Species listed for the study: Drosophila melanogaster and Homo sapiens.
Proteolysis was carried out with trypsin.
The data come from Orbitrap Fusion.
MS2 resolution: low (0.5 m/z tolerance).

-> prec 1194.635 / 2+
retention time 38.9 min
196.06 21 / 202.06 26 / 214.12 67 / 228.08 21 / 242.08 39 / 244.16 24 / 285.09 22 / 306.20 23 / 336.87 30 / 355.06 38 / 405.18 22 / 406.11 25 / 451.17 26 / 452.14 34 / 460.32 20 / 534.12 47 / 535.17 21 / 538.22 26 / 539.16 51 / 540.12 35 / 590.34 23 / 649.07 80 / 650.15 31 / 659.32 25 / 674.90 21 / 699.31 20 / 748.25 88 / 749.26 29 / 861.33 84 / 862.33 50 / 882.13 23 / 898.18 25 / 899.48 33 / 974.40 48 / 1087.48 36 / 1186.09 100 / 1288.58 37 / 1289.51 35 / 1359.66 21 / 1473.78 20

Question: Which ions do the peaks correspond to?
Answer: y2 +MR 306.20 | y3 +V 405.18 | y4 +E 534.12 | y5 +D 649.07 | y6 +V 748.25 | y7 +L 861.33 | y8 +L 974.40 | y9 +L 1087.48 | y11 +SN 1288.58 | y12 +A 1359.66 | b2 +QI 242.08 | b3 +L 355.06 | b4-H2O 451.17 | b4-NH3 452.14 | b5-H2O 538.22 | b5-NH3 539.16 | b6-NH3 699.31 | b8-H2O 898.18 | a2 214.12 | y4 13C 535.17 | y5 13C 650.15 | y6 13C 749.26 | y7 13C 862.33 | y11 13C 1289.51

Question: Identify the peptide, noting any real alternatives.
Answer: QILNSC(cam)SIIASNLLLVDEVMR
Reliability: firm, 99%

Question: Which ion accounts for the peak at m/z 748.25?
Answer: The ion observed at m/z 748.25 is y6. It represents the last 6 residues (VDEVMR), charge 1+.

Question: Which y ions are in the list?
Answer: y2, y3, y4, y5, y6, y7, y8, y9, y11 and y12.

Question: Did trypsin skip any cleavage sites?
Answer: The peptide contains none.

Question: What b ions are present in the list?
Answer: b2 and b3.